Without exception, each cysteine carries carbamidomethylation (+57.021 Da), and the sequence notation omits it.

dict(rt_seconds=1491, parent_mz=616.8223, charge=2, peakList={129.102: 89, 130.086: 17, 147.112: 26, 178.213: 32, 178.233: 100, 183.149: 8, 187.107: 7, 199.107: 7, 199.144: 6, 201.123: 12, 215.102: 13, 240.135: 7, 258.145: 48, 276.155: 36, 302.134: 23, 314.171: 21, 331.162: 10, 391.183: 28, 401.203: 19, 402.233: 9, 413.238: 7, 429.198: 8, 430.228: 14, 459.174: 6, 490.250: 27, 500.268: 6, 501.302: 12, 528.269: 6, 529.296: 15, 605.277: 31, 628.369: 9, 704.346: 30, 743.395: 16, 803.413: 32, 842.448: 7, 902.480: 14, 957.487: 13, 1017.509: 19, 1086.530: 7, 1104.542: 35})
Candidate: KSDVVVDVDEK [very strong, 99%]
Modified residues: none | Chemical formula: C52H89N13O21 | Calculated mass: 1231.6296 Da | Bonds covered: 10 of 10
Annotated peaks:
- 129.102: y1-H2O
- 130.086: y1-NH3
- 147.112: y1
- 187.107: int DV-CO
- 199.107: b2-NH3
- 199.144: int VV
- 215.102: int DV
- 258.145: y2-H2O
- 276.155: y2
- 302.134: int SDV
- 314.171: int DVV
- 331.162: b3
- 391.183: y3
- 401.203: int SDVV
- 402.233: a4
- 413.238: int DVVV
- 429.198: int VDVD
- 430.228: b4
- 459.174: int DVDE
- 490.250: y4
- 501.302: a5
- 529.296: b5
- 605.277: y5
- 628.369: b6
- 704.346: y6
- 743.395: b7
- 803.413: y7
- 902.480: y8
- 957.487: b9
- 1017.509: y9
- 1086.530: b10
- 1104.542: y10

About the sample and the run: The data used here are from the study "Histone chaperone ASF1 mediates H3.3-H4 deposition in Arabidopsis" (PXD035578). Organism(s): Arabidopsis thaliana. Recorded for this sample: strain: Col-0; method: IP-MS, 140 min gradient, Orbitrap. Protein cleavage by trypsin. Precursor fragmentation: HCD.